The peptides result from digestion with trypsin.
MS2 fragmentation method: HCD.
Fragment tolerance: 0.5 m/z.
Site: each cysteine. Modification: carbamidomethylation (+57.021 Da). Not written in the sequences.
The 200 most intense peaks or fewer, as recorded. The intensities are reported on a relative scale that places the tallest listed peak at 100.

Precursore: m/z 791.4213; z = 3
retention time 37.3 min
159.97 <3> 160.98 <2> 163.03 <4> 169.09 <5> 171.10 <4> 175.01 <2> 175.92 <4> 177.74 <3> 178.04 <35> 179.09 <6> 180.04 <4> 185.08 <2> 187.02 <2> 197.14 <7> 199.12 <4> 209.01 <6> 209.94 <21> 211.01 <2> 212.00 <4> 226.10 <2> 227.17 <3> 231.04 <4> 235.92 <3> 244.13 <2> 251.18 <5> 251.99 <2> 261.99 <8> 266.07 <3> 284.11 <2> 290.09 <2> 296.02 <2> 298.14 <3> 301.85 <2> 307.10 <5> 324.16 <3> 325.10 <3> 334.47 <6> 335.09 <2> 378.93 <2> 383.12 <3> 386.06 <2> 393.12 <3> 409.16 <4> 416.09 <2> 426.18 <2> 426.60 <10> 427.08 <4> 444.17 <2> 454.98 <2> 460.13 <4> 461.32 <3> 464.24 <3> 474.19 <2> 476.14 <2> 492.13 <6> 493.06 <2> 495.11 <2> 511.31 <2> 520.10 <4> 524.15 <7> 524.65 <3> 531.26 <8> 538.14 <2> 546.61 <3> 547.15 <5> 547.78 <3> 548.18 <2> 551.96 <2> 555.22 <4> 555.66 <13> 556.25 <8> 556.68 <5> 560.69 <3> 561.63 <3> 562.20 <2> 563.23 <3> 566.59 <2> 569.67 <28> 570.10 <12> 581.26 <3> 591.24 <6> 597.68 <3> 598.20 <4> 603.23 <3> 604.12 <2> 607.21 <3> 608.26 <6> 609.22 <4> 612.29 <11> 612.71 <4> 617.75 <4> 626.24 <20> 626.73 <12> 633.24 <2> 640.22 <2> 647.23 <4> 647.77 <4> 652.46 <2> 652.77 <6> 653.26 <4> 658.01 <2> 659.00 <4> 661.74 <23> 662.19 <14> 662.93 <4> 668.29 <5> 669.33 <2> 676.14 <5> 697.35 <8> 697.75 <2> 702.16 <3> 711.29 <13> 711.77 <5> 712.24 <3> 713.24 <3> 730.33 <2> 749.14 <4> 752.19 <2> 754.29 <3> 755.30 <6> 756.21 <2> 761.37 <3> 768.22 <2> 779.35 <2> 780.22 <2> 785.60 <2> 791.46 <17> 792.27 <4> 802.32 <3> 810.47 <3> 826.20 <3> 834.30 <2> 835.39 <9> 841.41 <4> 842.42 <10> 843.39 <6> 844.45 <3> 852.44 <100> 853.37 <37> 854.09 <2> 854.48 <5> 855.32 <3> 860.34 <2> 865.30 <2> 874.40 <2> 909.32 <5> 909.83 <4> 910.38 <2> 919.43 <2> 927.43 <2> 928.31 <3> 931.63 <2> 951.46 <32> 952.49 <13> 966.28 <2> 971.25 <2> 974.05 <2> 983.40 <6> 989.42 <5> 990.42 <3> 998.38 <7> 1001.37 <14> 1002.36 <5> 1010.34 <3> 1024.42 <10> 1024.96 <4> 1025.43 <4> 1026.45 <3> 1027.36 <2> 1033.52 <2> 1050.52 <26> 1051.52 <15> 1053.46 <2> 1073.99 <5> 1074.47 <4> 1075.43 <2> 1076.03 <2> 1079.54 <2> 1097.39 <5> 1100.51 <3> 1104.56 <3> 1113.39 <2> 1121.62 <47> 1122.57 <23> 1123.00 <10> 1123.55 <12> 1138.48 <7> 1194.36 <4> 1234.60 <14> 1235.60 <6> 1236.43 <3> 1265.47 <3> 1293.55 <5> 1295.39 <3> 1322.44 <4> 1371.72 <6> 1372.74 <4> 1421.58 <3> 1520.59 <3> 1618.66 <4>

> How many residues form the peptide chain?
It contains 22 residues.

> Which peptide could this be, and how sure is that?
- KPVTEAQSCHLAVVPSHAVVSR (prob. 99%)

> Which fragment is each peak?
175.01 y1; 226.10 b2; 325.10 b3; 426.18 b4; 426.60 y8(2+); 531.26 y5; 555.22 b5; 569.67 b10(2+); 626.73 b11(2+); 661.74 b12(2+); 668.29 y6; 669.33 y6 13C; 711.29 b13(2+); 754.29 b7; 755.30 y7; 756.21 y7 13C; 835.39 y8-17; 841.41 b8; 852.44 y8; 853.37 y8 13C; 951.46 y9; 952.49 y9 13C; 1001.37 b9; 1002.36 b9 13C; 1024.42 y19(2+); 1050.52 y10; 1051.52 y10 13C; 1121.62 y11; 1123.00 y21(2+); 1138.48 b10; 1234.60 y12; 1235.60 y12 13C; 1371.72 y13; 1372.74 y13 13C; 1421.58 b13

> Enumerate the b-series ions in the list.
b2, b3, b4, b5, b7, b8, b9, b10, b11, b12 and b13.